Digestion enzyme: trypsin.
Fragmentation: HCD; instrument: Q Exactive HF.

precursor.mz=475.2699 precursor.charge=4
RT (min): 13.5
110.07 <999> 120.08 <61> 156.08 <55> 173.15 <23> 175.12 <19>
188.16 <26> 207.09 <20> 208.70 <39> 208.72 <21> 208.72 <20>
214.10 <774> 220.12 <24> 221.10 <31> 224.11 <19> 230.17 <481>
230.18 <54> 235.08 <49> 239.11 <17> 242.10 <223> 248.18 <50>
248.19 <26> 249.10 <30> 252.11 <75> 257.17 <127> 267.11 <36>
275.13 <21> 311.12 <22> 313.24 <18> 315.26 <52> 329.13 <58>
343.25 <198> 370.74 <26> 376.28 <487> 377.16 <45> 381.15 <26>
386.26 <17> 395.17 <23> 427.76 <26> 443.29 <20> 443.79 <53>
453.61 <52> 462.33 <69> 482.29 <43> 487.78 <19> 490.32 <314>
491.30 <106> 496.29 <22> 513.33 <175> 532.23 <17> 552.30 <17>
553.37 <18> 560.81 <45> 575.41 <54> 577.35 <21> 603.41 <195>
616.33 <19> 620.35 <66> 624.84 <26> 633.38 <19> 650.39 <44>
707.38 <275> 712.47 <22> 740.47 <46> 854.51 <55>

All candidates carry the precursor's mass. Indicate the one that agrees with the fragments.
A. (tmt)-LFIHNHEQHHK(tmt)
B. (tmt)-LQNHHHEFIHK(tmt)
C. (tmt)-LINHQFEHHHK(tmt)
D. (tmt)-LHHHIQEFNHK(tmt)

Candidate A, (tmt)-LFIHNHEQHHK(tmt).

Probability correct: 99%
Marked peaks: {"376.28": "y1", "513.33": "y2", "257.17": "y2^2", "650.39": "y3", "343.25": "b1", "490.32": "b2", "603.41": "b3", "740.47": "b4", "370.74": "b4^2", "854.51": "b5", "427.76": "b5^2", "496.29": "b6^2", "560.81": "b7^2", "624.84": "b8^2", "487.78": "b6-NH3^2", "552.30": "b7-NH3^2", "616.33": "b8-NH3^2", "315.26": "a1", "462.33": "a2", "575.41": "a3", "712.47": "a4", "224.11": "internal HN-CO", "239.11": "internal HE-CO", "249.10": "internal HE-H2O", "252.11": "internal HN", "267.11": "internal HE", "275.13": "internal HH", "377.16": "internal HEQ-H2O", "381.15": "internal NHE", "395.17": "internal HEQ", "532.23": "internal HEQH", "110.07": "immonium H", "120.08": "immonium F", "230.17": "tag ion"}